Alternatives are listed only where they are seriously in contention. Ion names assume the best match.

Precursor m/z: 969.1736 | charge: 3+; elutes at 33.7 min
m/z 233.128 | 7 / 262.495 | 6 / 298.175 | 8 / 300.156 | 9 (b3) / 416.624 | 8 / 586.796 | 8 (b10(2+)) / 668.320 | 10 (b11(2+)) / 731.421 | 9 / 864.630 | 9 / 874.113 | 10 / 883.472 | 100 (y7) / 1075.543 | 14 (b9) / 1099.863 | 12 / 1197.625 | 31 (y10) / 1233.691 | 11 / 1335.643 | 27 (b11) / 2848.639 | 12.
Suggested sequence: DALFLKEEEPYFLISNLPYYIATR (confidence 90%)
Modifications: none
Molecular formula: C139H205N29O39
Error: +1.4 ppm
Intensity explained: 69%
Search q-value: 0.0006
Protein match: Ribosomal RNA small subunit methyltransferase A (rsmA, O25972)
Order taken from the database: D1-L3, F4-E9, F12-I14, S15-L17, P18-R24

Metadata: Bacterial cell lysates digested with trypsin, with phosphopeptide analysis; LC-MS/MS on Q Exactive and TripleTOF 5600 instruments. The protein sample was treated with trypsin for digestion.